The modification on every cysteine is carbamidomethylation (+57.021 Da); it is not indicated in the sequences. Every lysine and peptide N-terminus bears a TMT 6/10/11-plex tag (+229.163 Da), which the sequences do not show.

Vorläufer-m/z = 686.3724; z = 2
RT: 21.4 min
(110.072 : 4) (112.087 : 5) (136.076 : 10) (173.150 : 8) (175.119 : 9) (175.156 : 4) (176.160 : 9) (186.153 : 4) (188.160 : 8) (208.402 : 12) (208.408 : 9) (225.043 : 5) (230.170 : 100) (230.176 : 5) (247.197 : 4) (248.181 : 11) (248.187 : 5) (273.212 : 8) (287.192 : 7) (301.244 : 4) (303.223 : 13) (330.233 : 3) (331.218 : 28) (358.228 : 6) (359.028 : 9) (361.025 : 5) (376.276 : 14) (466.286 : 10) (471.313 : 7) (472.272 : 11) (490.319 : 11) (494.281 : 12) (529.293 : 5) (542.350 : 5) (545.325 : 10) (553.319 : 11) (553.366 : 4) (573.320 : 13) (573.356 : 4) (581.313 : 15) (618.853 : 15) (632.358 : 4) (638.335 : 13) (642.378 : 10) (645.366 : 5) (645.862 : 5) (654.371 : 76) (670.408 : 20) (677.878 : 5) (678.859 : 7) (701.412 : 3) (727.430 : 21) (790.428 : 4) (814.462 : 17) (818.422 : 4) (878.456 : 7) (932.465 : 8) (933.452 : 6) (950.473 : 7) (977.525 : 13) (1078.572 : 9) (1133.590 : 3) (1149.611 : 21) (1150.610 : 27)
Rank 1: TYSGPM[+15.9949]NK
P(correct): 99%
Modifications: oxidation on M6
Formula: C54[13C]8H100N12[15N]2O18S
Intensity explained: 55%
Backbone bonds with an ion: 6 of 7
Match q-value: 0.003
Protein's organism: Homo sapiens
Stretches of unproven order: P5-M6
Peaks accounted for:
230.17: intact tag
654.37: p-64(2+)
331.22: b1
727.43: y5-64
670.41: y4-64
814.46: y6-64
581.31: b3
376.28: y1
303.22: a1
638.34: b4
977.53: y7-64
494.28: b2
553.32: a3
490.32: y2
466.29: a2
136.08: immonium Y
932.47: b7-64
878.46: y6
818.42: b6-64
573.36: y3-64

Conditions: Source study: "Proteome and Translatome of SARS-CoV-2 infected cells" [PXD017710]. Organism of origin: Homo sapiens. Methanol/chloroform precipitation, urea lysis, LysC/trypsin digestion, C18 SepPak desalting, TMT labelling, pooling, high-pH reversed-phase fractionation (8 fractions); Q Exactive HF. Conditions of this sample: run type: fraction series; material: cells; fraction: 5. Cleavage enzyme: trypsin. Fragmentation by HCD; spectra measured on Q Exactive HF.